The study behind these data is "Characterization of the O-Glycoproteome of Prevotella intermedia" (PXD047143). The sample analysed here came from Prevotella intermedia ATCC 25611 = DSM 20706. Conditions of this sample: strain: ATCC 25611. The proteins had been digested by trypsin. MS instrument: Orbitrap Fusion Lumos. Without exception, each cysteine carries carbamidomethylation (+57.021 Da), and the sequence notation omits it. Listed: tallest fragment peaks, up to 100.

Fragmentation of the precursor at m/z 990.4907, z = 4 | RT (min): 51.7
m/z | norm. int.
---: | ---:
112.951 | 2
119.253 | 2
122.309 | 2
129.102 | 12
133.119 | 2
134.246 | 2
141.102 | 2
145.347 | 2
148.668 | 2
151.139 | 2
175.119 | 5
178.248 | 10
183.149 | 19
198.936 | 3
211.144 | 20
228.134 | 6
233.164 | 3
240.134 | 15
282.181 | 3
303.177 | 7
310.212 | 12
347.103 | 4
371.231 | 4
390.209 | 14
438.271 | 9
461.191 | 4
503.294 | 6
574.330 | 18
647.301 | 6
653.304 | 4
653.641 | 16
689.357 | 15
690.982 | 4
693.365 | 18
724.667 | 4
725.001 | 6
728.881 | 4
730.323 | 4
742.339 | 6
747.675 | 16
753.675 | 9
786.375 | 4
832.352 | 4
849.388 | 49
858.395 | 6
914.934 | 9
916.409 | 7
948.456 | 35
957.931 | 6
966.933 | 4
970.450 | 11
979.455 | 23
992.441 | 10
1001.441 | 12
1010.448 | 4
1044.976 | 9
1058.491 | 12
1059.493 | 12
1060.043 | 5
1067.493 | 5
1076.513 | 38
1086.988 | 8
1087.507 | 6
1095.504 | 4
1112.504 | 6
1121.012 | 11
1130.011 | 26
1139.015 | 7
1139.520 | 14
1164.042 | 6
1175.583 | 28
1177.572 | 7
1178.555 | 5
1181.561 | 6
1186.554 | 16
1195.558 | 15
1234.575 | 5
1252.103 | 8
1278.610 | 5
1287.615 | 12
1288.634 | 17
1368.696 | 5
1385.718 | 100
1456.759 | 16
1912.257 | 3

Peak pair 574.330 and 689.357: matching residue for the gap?
Difference 115.027, in line with aspartate (D) (residue mass 115.027).

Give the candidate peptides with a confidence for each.
EKPEICNAIAAHHDEIEMTSLIAPIVQVCDAISGAR 0.98

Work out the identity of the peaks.
175.119 [y1], 303.177 [y3], 390.209 [y4], 503.294 [y5], 574.330 [y6], 689.357 [y7], 849.388 [y8], 948.456 [y9], 1076.513 [y10], 1175.583 [y11], 1385.718 [y13], 693.365 [y13 2+], 1456.759 [y14], 728.881 [y14 2+], 858.395 [b15 2+], 914.934 [b16 2+], 979.455 [b17 2+], 653.304 [b17 3+], 1044.976 [b18 2+], 1095.504 [b19 2+], 1139.015 [b20 2+], 1195.558 [b21 2+], 1252.103 [b22 2+], 1287.615 [b23 2+], 1059.493 [y10-NH3], 1368.696 [y13-NH3], 240.134 [b2-H2O], 970.450 [b17-H2O 2+], 1086.988 [b19-NH3 2+], 1130.011 [b20-H2O 2+], 1186.554 [b21-H2O 2+], 1278.610 [b23-H2O 2+], 183.149 [int. PI-CO], 211.144 [int. PI], 228.134 [int. VQ], 282.181 [int. IAP], 310.212 [int. PIV], 347.103 [int. CDA], 438.271 [int. PIVQ], 461.191 [int. AHHD], 1139.520 [b20 2+ M+1]